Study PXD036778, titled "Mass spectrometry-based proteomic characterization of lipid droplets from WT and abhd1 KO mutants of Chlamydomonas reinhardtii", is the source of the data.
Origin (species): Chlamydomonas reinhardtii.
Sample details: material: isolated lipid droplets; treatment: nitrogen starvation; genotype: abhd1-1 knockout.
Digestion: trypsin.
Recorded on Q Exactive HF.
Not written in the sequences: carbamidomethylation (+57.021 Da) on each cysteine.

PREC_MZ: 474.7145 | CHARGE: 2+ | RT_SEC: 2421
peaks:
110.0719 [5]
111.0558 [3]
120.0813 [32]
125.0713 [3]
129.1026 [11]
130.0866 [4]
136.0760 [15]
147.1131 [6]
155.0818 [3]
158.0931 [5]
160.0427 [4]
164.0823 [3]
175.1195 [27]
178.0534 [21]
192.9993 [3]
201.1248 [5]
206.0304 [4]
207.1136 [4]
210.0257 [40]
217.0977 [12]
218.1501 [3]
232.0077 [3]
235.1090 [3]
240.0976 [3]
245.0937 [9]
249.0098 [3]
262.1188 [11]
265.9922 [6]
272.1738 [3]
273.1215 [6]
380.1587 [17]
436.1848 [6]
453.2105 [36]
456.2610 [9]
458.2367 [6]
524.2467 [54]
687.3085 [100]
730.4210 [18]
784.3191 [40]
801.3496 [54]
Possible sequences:
1. FNYAYDR - secure, 99%
Modifications: none; Chemical formula: C44H57N11O13; Precursor error: +0.8 ppm; Backbone bonds with an ion: 5 of 6; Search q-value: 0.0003; Observed mass: 947.414 Da; Order not shown by the fragments: Y5-D6
Peak identities: 687.3085 -> y5, 801.3496 -> y6, 524.2467 -> y4, 784.3191 -> y6-17, 453.2105 -> y3, 120.0813 -> imm. F, 175.1195 -> y1, 136.0760 -> imm. Y, 262.1188 -> b2, 245.0937 -> b2-17, 273.1215 -> y2-17, 436.1848 -> y3-17, 158.0931 -> y1-17, 207.1136 -> internal YA-28, 235.1090 -> internal YA